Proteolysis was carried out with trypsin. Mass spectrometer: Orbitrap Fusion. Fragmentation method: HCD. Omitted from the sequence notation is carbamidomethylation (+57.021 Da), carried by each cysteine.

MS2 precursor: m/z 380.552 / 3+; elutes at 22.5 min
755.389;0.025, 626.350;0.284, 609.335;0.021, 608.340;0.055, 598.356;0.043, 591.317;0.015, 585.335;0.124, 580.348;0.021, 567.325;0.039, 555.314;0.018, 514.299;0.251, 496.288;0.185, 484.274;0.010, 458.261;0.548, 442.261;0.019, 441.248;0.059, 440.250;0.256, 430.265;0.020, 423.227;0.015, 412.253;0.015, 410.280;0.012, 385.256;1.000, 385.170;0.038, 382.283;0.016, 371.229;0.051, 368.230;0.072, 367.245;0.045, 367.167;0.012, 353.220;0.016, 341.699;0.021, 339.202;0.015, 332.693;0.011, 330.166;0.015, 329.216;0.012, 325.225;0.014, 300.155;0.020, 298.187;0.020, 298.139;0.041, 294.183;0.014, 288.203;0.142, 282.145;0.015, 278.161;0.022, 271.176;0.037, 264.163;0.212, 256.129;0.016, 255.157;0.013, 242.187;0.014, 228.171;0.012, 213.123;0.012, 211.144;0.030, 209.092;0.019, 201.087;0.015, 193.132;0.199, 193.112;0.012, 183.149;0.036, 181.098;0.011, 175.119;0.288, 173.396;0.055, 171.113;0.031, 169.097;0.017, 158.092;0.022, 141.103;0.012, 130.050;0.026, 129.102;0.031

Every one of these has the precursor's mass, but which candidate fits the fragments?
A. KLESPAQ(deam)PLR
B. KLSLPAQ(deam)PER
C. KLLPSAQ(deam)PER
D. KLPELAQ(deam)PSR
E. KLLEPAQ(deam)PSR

KLESPAQ(deam)PLR, candidate A. The b and y ion matches total 14 for A, 3 for B, 2 for C, 2 for D and 2 for E.

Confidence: firm, 99%
Fragment ions: 141.103 (int(PA-CO)), 158.092 (y1-NH3+), 169.097 (int(PA)), 175.119 (y1+), 183.149 (int(PL-CO)), 193.132 (y3++), 201.087 (int(AQ(deam))), 211.144 (int(PL)), 242.187 (b2+), 256.129 (int(SPA)), 271.176 (y2-NH3+), 278.161 (b5++), 288.203 (y2+), 298.139 (int(PAQ(deam))), 330.166 (int(LES)), 341.699 (y6++), 353.220 (b3-H2O+), 367.245 (y3-H2O+), 368.230 (y3-NH3+), 371.229 (b3+), 385.170 (int(ESPA)), 385.256 (y3+), 430.265 (a4+), 440.250 (b4-H2O+), 458.261 (b4+), 496.288 (y4-H2O+), 514.299 (y4+), 555.314 (b5+), 585.335 (y5+), 598.356 (a6+), 608.340 (b6-H2O+), 626.350 (b6+), 755.389 (b7+)